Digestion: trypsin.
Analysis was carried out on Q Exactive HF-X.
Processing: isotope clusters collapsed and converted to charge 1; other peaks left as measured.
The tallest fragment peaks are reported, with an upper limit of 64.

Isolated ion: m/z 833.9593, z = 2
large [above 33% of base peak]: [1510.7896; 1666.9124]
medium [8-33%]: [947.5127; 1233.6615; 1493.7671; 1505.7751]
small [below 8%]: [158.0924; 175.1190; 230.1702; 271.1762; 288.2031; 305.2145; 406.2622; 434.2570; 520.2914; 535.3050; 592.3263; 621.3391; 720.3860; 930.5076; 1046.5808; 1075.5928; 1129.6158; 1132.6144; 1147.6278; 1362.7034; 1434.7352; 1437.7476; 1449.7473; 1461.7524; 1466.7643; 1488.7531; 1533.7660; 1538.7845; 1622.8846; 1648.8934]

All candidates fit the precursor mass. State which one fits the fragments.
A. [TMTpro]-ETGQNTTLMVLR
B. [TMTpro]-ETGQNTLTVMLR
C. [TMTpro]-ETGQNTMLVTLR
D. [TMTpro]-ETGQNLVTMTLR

Answer: D

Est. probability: 0.99
Peak labels: 175.1190: y1, 288.2031: y2, 520.2914: y4, 621.3391: y5, 1075.5928: y9, 1132.6144: y10, 1233.6615: y11, 434.2570: b1, 535.3050: b2, 592.3263: b3, 720.3860: b4, 947.5127: b6, 1046.5808: b7, 1147.6278: b8, 158.0924: y1-NH3, 271.1762: y2-NH3, 930.5076: y8-NH3, 1129.6158: b8-H2O, 406.2622: a1, 1666.9124: precursor, 305.2145: intact tag